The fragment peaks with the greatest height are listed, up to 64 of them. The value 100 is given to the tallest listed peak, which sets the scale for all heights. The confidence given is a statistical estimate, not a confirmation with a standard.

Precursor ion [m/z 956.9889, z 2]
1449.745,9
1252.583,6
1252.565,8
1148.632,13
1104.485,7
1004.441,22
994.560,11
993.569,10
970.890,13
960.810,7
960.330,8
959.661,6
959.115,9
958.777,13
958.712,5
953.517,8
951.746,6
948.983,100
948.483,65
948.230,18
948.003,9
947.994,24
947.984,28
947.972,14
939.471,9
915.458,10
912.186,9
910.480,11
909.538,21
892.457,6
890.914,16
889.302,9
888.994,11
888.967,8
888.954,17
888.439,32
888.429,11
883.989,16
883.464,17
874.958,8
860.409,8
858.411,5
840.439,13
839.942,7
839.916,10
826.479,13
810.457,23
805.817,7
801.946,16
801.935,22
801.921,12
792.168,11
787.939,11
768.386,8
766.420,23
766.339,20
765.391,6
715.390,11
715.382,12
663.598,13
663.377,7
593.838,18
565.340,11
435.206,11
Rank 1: HPKTKAFVTHGGANGVYE (good)
PTMs: none; Molecular formula: C86H129N25O25; Monoisotopic mass: 1911.9591 Da; Explained intensity: 41%; Cleavages seen: 6 of 17
Peak assignments:
  593.838 b11-H2O 2+
  715.382 b14-NH3 2+
  766.339 y8
  801.935 b16 2+
  810.457 b7
  839.942 y16 2+
  840.439 y16 2+ isotope
  874.958 b17-NH3 2+
  883.464 b17 2+
  909.538 b8
  947.984 prec-H2O 2+
  948.483 prec-NH3 2+
  948.983 prec-NH3 2+ isotope
  993.569 b9-NH3
  1004.441 y10

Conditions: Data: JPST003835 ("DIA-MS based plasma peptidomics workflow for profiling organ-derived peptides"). The material is from Mus musculus. The sample: material: liver; extract: endogenous peptide extract. Undigested sample; no protease applied. Tandem mass spectra were obtained on timsTOF HT.